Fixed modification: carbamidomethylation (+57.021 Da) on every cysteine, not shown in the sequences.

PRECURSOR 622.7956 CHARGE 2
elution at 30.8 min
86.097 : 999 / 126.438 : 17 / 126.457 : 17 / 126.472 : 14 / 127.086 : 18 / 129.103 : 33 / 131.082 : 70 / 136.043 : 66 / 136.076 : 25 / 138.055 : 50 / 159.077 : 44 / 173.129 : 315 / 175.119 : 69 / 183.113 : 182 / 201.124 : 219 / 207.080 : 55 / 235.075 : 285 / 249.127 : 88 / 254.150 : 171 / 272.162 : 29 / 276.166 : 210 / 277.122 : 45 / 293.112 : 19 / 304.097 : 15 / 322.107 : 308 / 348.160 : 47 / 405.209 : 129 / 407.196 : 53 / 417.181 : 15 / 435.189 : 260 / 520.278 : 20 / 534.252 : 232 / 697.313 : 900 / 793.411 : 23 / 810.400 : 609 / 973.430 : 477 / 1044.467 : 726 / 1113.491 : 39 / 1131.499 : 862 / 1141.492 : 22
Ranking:
#1 ISAM[Dioxidation]IYEETR: high
Calculated mass: 1243.5755 Da | Mass error: +1.0 ppm | Explained intensity: 96% | Cleavages seen: 9 of 9 | Protein match: Histone H4 (SMACR_02364, A0A8S8ZYB3) | Position in protein: 47-56 | Species: Sordaria macrospora | Neutral mass: 1243.577 Da
Explained peaks:
* 86.097 = imm L/I
* 131.082 = int SA-CO
* 136.076 = imm Y
* 159.077 = int SA
* 173.129 = a2
* 175.119 = y1
* 183.113 = b2-H2O
* 201.124 = b2
* 207.080 = int AM[Dioxidation]-CO
* 235.075 = int AM[Dioxidation]
* 249.127 = int M[Dioxidation]I-CO
* 254.150 = b3-H2O
* 272.162 = b3
* 276.166 = y2
* 277.122 = int M[Dioxidation]I
* 293.112 = int YE
* 304.097 = int SAM[Dioxidation]-H2O
* 322.107 = int SAM[Dioxidation]
* 348.160 = int AM[Dioxidation]I
* 405.209 = y3
* 407.196 = a4
* 417.181 = b4-H2O
* 435.189 = b4
* 534.252 = y4
* 697.313 = y5
* 810.400 = y6
* 973.430 = y7
* 1044.467 = y8
* 1113.491 = y9-H2O
* 1131.499 = y9

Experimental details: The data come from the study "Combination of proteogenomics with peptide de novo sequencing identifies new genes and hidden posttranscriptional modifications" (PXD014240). Sample source (organism): Sordaria macrospora. Conditions of this sample: strain: R19027 (wild type); genotype: wild type; genome: PRJNA391581; material: mycelium; time: 7 days; medium: BMM liquid medium; method: trypsin digestion, pH 8. Proteolysis: trypsin.